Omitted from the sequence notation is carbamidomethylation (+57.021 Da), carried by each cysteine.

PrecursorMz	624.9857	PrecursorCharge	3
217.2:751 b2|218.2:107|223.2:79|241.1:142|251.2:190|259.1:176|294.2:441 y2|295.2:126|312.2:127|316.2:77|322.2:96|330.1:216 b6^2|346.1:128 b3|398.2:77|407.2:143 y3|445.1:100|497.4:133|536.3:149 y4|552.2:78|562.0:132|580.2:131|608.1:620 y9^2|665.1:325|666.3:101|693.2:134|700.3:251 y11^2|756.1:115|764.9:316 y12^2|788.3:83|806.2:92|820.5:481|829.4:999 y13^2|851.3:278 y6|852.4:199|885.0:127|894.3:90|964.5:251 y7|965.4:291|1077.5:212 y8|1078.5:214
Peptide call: SEEEAIHLLWEEIFK (confident, 99%)
Mods: none; Bond coverage: 10 of 14; Protein: Aminopeptidase AmpS (ampS, P39762); Protein positions: 161-175; Organism: Bacillus subtilis; Stretches of unproven order: S1-E2, A5-I6, W10-E11, F14-K15

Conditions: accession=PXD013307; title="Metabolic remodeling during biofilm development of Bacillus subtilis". Taxon: Bacillus subtilis subsp. subtilis NCIB 3610 = ATCC 6051 = DSM 10. Sample conditions: strain: NCIB 3610; material: pellicle biofilm cells; time: 28 h. Enzyme used for proteolysis: trypsin. Method used for fragmentation: HCD. Fragment m/z values are accurate only to about 0.5.